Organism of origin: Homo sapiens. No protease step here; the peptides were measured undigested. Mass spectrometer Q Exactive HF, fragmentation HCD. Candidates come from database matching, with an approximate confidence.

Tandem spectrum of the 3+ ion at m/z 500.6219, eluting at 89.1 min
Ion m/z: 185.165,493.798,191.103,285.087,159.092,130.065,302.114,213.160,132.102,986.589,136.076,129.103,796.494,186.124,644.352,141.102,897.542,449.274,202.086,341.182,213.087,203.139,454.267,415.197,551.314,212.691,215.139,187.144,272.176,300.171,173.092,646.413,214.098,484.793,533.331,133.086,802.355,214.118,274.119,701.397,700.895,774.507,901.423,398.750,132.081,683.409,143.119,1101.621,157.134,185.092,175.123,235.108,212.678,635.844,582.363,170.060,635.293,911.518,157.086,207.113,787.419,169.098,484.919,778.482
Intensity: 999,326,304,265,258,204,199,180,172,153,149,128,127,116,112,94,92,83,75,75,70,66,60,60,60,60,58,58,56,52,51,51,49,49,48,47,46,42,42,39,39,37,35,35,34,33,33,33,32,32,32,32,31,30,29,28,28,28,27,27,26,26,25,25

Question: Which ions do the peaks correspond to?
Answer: 191.103 [y2 +TA]; 533.331 [y5 +KTI]; 646.413 [y6 +L]; 774.507 [y7 +K]; 986.589 [y9 +PD]; 493.798 [y9++]; 1101.621 [y10 +D]; 551.314 [y10++]; 644.352 [y11++ +W]; 700.895 [y12++ +I]; 213.160 [b2 +VI]; 173.092 [y2-H2O]; 484.793 [y9-H2O++]; 635.844 [y11-NH3++]; 185.165 [a2]; 185.092 [internal DP-CO]; 187.144 [internal TI-CO]; 213.087 [internal DP]; 215.139 [internal TI]; 272.176 [internal IW-CO]; 274.119 [internal WD-CO]; 300.171 [internal IW]; 302.114 [internal WD]; 341.182 [internal PDK]; 415.197 [internal IWD]; 454.267 [internal PDKL]; 582.363 [internal PDKLK]; 683.409 [internal PDKLKT]; 159.092 [imm(W)]; 701.397 [y12++ isotope]

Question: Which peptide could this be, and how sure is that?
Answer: VIWDPDKLKTITA
Confidence: very high

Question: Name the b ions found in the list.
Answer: b2.

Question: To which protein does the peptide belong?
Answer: Dihydropyrimidinase-related protein 1 (CRMP1, Q14194), residues 410 to 422.